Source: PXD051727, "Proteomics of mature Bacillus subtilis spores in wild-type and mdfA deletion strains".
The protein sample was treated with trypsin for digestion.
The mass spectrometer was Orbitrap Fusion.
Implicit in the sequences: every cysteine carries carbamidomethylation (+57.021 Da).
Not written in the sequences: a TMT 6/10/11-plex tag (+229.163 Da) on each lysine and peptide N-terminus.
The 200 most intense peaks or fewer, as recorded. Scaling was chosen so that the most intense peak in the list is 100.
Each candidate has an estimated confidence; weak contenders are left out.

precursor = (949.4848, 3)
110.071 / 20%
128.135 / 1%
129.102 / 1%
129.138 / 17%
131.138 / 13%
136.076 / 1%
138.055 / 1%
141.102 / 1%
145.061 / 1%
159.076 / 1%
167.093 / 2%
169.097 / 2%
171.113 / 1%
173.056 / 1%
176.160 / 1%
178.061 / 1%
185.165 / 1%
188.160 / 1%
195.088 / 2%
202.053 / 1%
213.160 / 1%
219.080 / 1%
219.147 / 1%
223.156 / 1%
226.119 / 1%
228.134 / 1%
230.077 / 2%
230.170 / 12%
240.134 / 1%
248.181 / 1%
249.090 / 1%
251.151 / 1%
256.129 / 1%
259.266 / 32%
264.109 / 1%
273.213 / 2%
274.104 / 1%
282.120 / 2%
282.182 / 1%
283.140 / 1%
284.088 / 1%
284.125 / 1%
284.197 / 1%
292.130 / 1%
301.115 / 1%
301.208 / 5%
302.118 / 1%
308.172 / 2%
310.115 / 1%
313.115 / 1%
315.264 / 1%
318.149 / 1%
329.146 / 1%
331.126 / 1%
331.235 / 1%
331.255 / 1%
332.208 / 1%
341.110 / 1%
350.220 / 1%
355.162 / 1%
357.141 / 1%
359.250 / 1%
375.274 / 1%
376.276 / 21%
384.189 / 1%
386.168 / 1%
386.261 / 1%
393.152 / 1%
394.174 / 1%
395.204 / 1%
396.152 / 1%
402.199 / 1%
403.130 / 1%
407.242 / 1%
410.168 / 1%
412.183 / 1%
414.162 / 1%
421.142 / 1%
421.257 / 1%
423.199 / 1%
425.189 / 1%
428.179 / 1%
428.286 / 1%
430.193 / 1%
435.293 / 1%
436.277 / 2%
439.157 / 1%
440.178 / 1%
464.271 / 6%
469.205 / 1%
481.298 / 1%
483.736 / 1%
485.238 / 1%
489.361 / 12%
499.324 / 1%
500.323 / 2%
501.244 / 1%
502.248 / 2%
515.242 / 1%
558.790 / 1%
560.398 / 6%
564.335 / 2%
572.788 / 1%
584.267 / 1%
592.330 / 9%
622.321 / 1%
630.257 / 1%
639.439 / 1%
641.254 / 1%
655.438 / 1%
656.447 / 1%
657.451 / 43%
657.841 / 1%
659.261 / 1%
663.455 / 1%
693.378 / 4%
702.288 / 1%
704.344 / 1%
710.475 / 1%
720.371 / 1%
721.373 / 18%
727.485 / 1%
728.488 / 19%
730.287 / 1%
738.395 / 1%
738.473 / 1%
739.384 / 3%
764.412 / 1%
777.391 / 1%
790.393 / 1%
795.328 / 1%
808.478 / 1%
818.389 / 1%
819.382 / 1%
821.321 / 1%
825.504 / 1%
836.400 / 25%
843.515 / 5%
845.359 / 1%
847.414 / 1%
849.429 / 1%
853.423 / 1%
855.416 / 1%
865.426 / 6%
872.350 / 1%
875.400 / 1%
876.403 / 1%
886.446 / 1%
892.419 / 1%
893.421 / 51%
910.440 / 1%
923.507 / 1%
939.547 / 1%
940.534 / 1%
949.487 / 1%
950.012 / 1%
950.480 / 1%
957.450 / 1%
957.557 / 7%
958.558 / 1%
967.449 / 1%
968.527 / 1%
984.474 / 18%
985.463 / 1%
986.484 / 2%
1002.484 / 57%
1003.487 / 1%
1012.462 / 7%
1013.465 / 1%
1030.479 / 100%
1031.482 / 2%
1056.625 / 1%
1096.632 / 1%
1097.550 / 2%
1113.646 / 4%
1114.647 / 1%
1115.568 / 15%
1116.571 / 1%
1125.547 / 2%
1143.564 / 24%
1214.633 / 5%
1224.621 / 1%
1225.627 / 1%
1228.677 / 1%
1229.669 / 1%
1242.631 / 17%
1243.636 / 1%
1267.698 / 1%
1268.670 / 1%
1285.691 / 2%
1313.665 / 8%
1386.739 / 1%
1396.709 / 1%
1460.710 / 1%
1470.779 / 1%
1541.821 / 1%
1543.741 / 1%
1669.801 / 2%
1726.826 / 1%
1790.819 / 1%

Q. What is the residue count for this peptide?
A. 23 residues long.

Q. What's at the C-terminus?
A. Lysine, symbol K.

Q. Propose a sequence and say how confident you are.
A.
1. AYQEN[Deamidated]GHIVAM[Oxidation]TGDGVNDAPAIK [firm]

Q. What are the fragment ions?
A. 110.071 imm H, 128.135 reporter ion, 129.138 reporter ion, 131.138 reporter ion, 136.076 imm Y, 141.102 internal-AP-CO, 145.061 internal-N[Deamidated]G-CO, 159.076 internal-TG, 167.093 internal-GH-CO, 169.097 internal-AP, 171.113 internal-VA, 173.056 internal-N[Deamidated]G, 185.165 internal-IV-CO, 195.088 internal-GH, 213.160 internal-IV, 219.080 internal-AM[Oxidation], 223.156 internal-HI-CO, 230.077 internal-ND, 230.170 whole tag, 240.134 internal-APA, 249.090 internal-M[Oxidation]T, 251.151 internal-HI, 273.213 a1, 274.104 internal-TGD, 282.182 internal-PAI, 284.125 internal-DAP, 284.197 internal-IVA, 292.130 internal-YQ, 301.115 internal-NDA, 301.208 b1, 302.118 internal-NDA 13C, 308.172 internal-GHI, 310.115 internal-N[Deamidated]GH, 318.149 internal-VAM[Oxidation], 329.146 internal-VND, 331.126 internal-TGDG, 350.220 internal-HIV, 355.162 internal-DAPA, 359.250 y1-NH3, 376.276 y1, 386.168 internal-DGVN, 407.242 internal-GHIV, 421.142 internal-M[Oxidation]TGD, 421.257 internal-HIVA, 423.199 internal-N[Deamidated]GHI, 436.277 a2, 439.157 internal-EN[Deamidated]GH, 464.271 b2, 489.361 y2, 560.398 y3, 564.335 a3, 592.330 b3, 639.439 y4-H2O, 657.451 y4, 693.378 a4, 704.344 b4-NH3, 721.373 b4, 728.488 y5, 818.389 b5-H2O, 825.504 y6-H2O, 836.400 b5, 843.515 y6, 865.426 a6, 893.421 b6, 939.547 y7-H2O, 940.534 y7-NH3, 949.487 prec^3, 957.557 y7, 958.558 y7 13C, 1002.484 a7, 1003.487 a7 13C, 1012.462 b7-H2O, 1013.465 b7-H2O 13C, 1030.479 b7, 1031.482 b7 13C, 1056.625 y8, 1113.646 y9, 1114.647 y9 13C, 1115.568 a8, 1116.571 a8 13C, 1125.547 b8-H2O, 1143.564 b8, 1214.633 a9, 1224.621 b9-H2O, 1225.627 b9-H2O 13C, 1228.677 y10, 1242.631 b9, 1243.636 b9 13C, 1267.698 y11-H2O, 1268.670 y11-NH3, 1285.691 y11, 1313.665 b10, 1386.739 y12, 1396.709 b11-CH4SO, 1460.710 b11, 1543.741 b12-H2O, 1669.801 b14-CH4SO, 1726.826 b15-CH4SO, 1790.819 b15

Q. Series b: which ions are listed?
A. b1, b2, b3, b4, b5, b6, b7, b8, b9, b10, b11 and b15.

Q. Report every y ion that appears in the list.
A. y1, y2, y3, y4, y5, y6, y7, y8, y9, y10, y11 and y12.